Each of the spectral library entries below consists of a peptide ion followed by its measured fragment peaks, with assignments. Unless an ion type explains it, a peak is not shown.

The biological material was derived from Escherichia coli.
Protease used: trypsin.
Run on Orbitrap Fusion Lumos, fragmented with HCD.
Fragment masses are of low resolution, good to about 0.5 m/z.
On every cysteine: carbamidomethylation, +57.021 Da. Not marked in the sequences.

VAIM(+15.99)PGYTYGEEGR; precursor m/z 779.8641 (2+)
136.1(20) (immonium Y)
143.1(10) (a2)
157.1(10) (y1-H2O)
171.1(23) (b2)
175.1(28) (y1)
232.1(13) (y2)
284.2(35) (b3)
361.2(12) (y3)
431.2(9) (b4)
547.3(10) (y5)
564.7(10) (y10^2)
710.3(12) (y6)
811.3(16) (y7)
974.3(9) (y8)
1031.4(12) (y9)
1032.4(7) (y9 isotope)
1111.5(7) (y10-NH3)
1128.4(100) (y10)
1129.4(59) (y10 isotope)
Confidence: 0.99

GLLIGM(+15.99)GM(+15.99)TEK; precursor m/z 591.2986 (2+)
129.1(30) (y1-H2O)
143.1(93) (a2)
147.1(27) (y1)
171.1(85) (b2)
276.1(7) (y2)
284.2(100) (b3)
359.1(8) (y3-H2O)
377.2(17) (y3)
581.3(25) (y5)
785.3(96) (y7)
786.3(45) (y7 isotope)
898.4(32) (y8)
899.4(16) (y8 isotope)
1011.5(7) (y9)
Confidence: 0.99

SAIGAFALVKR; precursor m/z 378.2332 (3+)
120.4(90) (immonium F)
131.3(56) (a2)
175.3(100) (y1)
286.2(20) (y2-NH3)
303.2(18) (y2)
367.4(19) (y6^2)
402.3(35) (y3)
515.3(41) (y4)
586.4(49) (y5)
587.4(20) (y5 isotope)
733.5(22) (y6)
861.5(22) (y8)
Confidence: 0.99

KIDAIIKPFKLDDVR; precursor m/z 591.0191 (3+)
120.1(43) (immonium F)
157.1(22) (y1-H2O)
175.2(46) (y1)
242.2(24) (b2)
274.2(100) (y2)
357.2(16) (b3)
389.2(14) (y3)
495.4(23) (y8^2)
504.3(16) (y4)
541.4(15) (b5)
559.4(17) (y9^2)
617.3(20) (y5)
745.4(18) (y6)
765.4(23) (y13^2)
822.1(16) (y14^2)
989.5(64) (y8)
990.5(43) (y8 isotope)
Confidence: 0.99

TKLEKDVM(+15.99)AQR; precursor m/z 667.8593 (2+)
175.2(38) (y1)
212.2(30) (b2-H2O)
213.2(30) (b2-NH3)
230.2(99) (b2)
325.3(53) (b3-H2O)
343.3(72) (b3)
432.3(34) (y7^2)
454.3(30) (b4-H2O)
472.3(30) (b4)
521.4(57) (y4)
553.5(100) (y9^2)
617.5(27) (y10^2)
620.3(34) (y5)
659.1(24) (p-H2O^2)
735.3(54) (y6)
736.2(33) (y6 isotope)
863.4(55) (y7)
864.4(38) (y7 isotope)
992.5(63) (y8)
993.4(42) (y8 isotope)
1105.6(59) (y9)
1106.6(36) (y9 isotope)
Confidence: 0.99